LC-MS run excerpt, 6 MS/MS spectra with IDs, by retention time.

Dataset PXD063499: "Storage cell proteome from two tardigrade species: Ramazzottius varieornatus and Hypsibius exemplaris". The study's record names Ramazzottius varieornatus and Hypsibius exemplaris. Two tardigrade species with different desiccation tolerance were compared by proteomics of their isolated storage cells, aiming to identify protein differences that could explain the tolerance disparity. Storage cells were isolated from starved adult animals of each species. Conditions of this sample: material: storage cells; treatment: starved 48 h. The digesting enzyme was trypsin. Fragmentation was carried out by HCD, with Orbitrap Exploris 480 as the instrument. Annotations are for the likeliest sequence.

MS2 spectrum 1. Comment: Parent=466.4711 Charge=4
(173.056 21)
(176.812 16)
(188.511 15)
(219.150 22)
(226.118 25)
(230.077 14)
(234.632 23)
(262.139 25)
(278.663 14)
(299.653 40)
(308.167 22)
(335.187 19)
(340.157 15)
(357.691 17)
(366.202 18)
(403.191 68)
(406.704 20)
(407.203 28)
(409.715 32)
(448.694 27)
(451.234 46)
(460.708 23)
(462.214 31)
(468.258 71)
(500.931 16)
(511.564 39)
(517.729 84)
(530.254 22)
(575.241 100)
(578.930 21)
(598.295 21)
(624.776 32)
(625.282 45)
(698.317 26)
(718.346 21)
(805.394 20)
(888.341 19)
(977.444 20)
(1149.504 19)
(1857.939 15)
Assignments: y2 = 262.139 | y6 = 718.346 | y7 = 805.394 | y7 2+ = 403.191 | y8 2+ = 460.708 | y9 = 977.444 | y10 2+ = 517.729 | y11 2+ = 575.241 | y12 2+ = 624.776 | y13 2+ = 698.317 | y14 3+ = 511.564 | y16 3+ = 578.930 | b4 = 468.258 | b4 2+ = 234.632 | b5 2+ = 308.167 | y4-NH3 = 530.254 | b4-NH3 = 451.234 | b4-NH3 2+ = 226.118 | b5-NH3 = 598.295 | b5-NH3 2+ = 299.653 | b7-NH3 2+ = 406.704 | prec-NH3 4+ = 462.214 | internal-DG = 173.056 | internal-DGG = 230.077 | y12 2+ iso1 = 625.282
Possible peptides:
* KTTHFVDGGDSGNREDK, 99%

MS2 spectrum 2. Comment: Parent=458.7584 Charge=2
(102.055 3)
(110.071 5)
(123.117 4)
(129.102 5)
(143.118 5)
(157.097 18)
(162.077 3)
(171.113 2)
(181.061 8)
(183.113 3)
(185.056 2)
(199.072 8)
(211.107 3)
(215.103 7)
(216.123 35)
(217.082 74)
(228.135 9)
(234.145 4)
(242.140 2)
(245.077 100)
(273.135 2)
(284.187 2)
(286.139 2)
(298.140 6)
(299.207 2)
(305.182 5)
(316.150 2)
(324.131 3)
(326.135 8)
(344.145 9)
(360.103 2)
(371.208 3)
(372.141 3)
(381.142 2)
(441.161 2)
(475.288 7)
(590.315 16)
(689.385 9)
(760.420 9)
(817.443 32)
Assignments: y2 = 234.145 | y3 = 305.182 | y5 = 475.288 | y6 = 590.315 | y7 = 689.385 | y8 = 760.420 | y9 = 817.443 | b2 = 157.097 | b3 = 228.135 | a2 = 129.102 | internal-AVD = 286.139
Possible peptides:
* VGAVDGLASK, 99%

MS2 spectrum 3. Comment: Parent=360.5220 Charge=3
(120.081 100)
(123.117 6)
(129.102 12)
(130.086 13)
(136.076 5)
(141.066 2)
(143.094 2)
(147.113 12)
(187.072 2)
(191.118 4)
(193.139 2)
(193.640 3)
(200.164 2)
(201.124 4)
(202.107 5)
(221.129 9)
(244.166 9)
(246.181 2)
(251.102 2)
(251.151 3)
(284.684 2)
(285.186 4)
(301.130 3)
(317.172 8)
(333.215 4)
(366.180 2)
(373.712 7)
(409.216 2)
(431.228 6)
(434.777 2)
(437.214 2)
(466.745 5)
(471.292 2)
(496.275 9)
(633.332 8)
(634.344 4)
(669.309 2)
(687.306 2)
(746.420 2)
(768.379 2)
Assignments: y1 = 147.113 | y2 = 246.181 | y3 = 333.215 | y4 = 496.275 | y5 = 633.332 | y5 2+ = 317.172 | y6 = 746.420 | y6 2+ = 373.712 | y7 2+ = 431.228 | y8 2+ = 466.745 | y1-H2O = 129.102 | y1-NH3 = 130.086 | a2 = 191.118 | internal-AD = 187.072 | internal-YS = 251.102 | internal-LH = 251.151 | internal-HY = 301.130 | internal-DLH = 366.180 | internal-ADLH = 437.214 | imm F = 120.081 | imm Y = 136.076
Possible peptides:
* FADLHYSVK, 99%

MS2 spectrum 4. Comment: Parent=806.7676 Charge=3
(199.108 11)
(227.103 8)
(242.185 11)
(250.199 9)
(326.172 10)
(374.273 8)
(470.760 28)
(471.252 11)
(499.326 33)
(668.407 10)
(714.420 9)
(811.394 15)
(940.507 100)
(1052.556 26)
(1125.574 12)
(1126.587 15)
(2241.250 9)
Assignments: y5 = 499.326 | y7 = 714.420 | y9 = 940.507 | y9 2+ = 470.760 | y11 = 1125.574 | b2 = 242.185 | b6 = 668.407 | b10 = 1052.556 | internal-TP = 199.108 | internal-PE = 227.103 | internal-PID = 326.172 | y11 iso1 = 1126.587
Possible peptides:
* LKPIDTPATDLQGQPESQPALAK, 90%

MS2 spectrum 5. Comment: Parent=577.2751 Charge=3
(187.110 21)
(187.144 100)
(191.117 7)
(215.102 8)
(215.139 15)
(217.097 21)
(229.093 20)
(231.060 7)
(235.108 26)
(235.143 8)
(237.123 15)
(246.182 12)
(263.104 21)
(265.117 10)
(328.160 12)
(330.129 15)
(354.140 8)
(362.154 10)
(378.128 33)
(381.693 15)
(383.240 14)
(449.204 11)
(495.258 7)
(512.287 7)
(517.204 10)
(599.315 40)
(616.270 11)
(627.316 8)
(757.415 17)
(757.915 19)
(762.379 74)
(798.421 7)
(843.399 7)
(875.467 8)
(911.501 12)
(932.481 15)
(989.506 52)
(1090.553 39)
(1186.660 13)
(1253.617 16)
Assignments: y2 = 246.182 | y3 = 383.240 | y4 = 512.287 | y5 = 599.315 | y6 = 762.379 | y6 2+ = 381.693 | y7 = 875.467 | y8 = 932.481 | y9 = 989.506 | y9 2+ = 495.258 | y10 = 1090.553 | y11 = 1253.617 | y11 2+ = 627.316 | b2 = 263.104 | b3 = 378.128 | a2 = 235.108 | internal-DV = 215.102 | internal-DD = 231.060 | internal-YT-CO = 237.123 | internal-YT = 265.117 | internal-DDV = 330.129 | internal-SEH = 354.140 | internal-YSEH = 517.204
Possible peptides:
* FDDVYTGGIYSEHVK, 99%

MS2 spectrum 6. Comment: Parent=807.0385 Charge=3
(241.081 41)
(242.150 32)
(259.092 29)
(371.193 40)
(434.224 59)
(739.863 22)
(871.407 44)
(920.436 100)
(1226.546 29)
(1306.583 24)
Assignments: y4 = 434.224 | y9 = 920.436 | y12 = 1306.583 | b2 = 242.150 | b3 = 371.193 | b7 = 871.407 | internal-EE-H2O = 241.081 | internal-EE = 259.092
Possible peptides:
* IQELEEELEEEQGSNEVSAEK, 90%